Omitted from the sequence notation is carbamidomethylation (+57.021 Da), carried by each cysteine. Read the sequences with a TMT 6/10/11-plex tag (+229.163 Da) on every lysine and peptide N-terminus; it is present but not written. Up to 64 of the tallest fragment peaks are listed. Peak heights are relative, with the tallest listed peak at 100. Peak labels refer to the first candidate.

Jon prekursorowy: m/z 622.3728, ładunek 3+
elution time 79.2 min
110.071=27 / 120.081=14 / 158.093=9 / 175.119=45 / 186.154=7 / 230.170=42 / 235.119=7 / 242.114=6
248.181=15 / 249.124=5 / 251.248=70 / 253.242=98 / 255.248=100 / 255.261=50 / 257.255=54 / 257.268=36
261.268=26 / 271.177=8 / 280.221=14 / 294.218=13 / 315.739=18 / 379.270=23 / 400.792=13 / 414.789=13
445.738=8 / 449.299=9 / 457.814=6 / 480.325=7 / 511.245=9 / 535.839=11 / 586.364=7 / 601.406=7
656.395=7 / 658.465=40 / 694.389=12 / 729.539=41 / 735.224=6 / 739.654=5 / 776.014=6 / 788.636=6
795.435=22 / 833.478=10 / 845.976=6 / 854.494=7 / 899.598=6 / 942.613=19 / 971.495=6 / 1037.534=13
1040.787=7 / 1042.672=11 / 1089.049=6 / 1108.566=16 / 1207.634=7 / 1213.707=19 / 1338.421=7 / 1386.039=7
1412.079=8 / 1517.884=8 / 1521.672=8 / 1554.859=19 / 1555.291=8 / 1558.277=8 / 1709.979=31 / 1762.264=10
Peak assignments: 175.119: y(1), 694.389: y(6), 795.435: y(7), 1037.534: y(9), 1108.566: y(10), 1207.634: y(11), 294.218: b(1)++, 658.465: b(2), 379.270: b(3)++, 414.789: b(4)++, 942.613: b(5), 535.839: b(6)++, 586.364: b(7)++, 158.093: y(1)-NH3, 271.177: y(2)-NH3, 656.395: b(9)-H2O++, 729.539: a(3), 120.081: imm(F), 230.170: intact tag
Potential peptides: {"KAVANQTSATFLR": "almost certain, 99%"}
Mods: only the fixed ones
Calculated monoisotopic mass: 1864.0936 Da
Intensity explained: 31%
Bond coverage: 8 of 12
Protein match: Proteasome 26S subunit, ATPase 1a (A0A3Q2CVQ7)
Species: Cyprinodon variegatus
Termini: one end was not made by the enzyme

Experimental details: Taxon: Cyprinodon variegatus. Liver proteins extracted in urea/thiourea/CHAPS by sonication, acetone precipitated, trypsin digested, TMT10-plex labelled, pooled, high-pH reversed-phase fractionated into 8 fractions; nanoLC (EASY-nLC) ESI-MS/MS on LTQ Orbitrap Elite. Recorded for this sample: run type: fraction series; material: liver; sex: male; TMT mix: 5 ethinyl estradiol 100 ng/L pools and 5 solvent control (DMSO) pools; time: 7 days exposure. Proteolysis: trypsin. What were the spectra measured on? LTQ Orbitrap Elite.